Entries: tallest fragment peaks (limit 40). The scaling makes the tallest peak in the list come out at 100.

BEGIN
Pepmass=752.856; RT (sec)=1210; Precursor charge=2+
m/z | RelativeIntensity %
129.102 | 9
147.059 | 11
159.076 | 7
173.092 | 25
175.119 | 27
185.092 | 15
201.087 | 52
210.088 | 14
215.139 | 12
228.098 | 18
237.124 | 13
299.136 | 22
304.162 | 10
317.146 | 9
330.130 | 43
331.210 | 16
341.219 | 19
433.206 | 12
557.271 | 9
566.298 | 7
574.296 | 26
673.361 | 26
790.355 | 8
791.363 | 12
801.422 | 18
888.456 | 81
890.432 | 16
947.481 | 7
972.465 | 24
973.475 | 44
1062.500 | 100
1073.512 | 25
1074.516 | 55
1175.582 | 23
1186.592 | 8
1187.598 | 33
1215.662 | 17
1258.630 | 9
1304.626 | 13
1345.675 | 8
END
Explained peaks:
m/z 175.119: y1
m/z 331.210: y3
m/z 574.296: y5
m/z 673.361: y6
m/z 801.422: y7
m/z 888.456: y8
m/z 1062.500: y9
m/z 1175.582: y10
m/z 1304.626: y11
m/z 201.087: b2
m/z 330.130: b3
m/z 557.271: y5-NH3
m/z 173.092: a2
Ranking:
#1 AEELC(pam)SQVNEGVR (0.90)
Calculated mass: 1503.6988 Da
Intensity explained: 51%

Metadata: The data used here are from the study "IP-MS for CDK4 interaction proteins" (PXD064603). The sample is from Homo sapiens. Recorded for this sample: strain: HEK-293T; material: cells; genotype: Flag empty vector; treatment: anti-Flag immunoprecipitation; time: 48 h after transfection; extract: Flag M2-agarose pull-down, SDS-PAGE. Digestion: trypsin. MS/MS on Orbitrap Fusion Lumos, fragmentation by HCD.